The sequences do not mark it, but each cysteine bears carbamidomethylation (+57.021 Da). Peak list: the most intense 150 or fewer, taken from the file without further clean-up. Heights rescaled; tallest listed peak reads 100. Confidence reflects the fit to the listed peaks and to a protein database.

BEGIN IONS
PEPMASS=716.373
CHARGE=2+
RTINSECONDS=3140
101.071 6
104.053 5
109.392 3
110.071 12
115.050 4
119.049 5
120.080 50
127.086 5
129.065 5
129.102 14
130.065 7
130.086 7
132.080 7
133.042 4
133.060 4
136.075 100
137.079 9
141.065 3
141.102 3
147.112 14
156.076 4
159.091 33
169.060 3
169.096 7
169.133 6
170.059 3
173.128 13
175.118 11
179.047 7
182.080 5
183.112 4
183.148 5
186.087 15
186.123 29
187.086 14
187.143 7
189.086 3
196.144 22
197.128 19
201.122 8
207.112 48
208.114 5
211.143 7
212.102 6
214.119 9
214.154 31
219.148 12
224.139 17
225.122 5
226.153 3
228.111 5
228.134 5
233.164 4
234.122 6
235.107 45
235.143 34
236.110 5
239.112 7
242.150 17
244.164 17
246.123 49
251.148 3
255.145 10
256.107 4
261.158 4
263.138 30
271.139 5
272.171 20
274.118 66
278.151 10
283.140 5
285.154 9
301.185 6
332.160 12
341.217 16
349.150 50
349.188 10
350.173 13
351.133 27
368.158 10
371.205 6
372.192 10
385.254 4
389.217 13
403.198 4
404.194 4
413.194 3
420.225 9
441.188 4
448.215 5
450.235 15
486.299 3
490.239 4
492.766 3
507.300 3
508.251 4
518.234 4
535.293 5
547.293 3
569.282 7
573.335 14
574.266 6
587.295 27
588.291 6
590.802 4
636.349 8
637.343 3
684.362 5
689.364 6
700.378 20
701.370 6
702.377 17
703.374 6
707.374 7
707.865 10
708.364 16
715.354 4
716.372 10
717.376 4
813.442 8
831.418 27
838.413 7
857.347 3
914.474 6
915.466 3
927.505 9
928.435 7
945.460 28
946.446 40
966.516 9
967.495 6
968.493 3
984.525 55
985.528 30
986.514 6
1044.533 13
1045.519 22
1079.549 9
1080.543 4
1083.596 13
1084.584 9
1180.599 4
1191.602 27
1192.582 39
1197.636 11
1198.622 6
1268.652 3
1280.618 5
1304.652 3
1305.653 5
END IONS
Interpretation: YANVGNLLHTAMK
Certainty: 0.99
Modifications: none; Formula: C63H102N18O18S; Intensity explained: 34%; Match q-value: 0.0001; Source protein: Alpha-2-macroglobulin-like protein 1 (A2ML1, A8K2U0); Residues: 1076-1088; Protein's organism: Homo sapiens; Neutral mass: 1430.731 Da; Specificity: one end was not made by the enzyme; Residues the ladder does not order: Y1-A2, N6-L7
What each peak is: 147.112 = y(1), 278.151 = y(2), 349.188 = y(3), 450.235 = y(4), 587.295 = y(5), 700.378 = y(6), 927.505 = y(8), 984.525 = y(9), 492.766 = y(9)(2+), 1083.596 = y(10), 1197.636 = y(11), 235.107 = b(2), 349.150 = b(3), 448.215 = b(4), 129.102 = y(1)-18, 130.086 = y(1)-17, 332.160 = y(3)-17, 569.282 = y(5)-18, 966.516 = y(9)-18, 967.495 = y(9)-17, 1180.599 = y(11)-17, 590.802 = y(11)-17(2+), 207.112 = a(2), 420.225 = a(4), 716.372 = precursor(2+), 271.139 = int. NVG, 285.154 = int. ANV, 341.217 = int. NLL, 441.188 = int. HTAM, 104.053 = immonium M, 110.071 = immonium H, 136.075 = immonium Y, 137.079 = immonium Y+i, 208.114 = a(2)+i, 236.110 = b(2)+i, 968.493 = y(9)-17+i, 985.528 = y(9)+i

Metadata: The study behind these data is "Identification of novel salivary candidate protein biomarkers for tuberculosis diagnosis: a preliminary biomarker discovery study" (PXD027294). Species: Homo sapiens. Experimental condition: material: saliva. The proteins underwent trypsin digestion. The mass spectrometer used was Q Exactive, with HCD as the fragmentation method.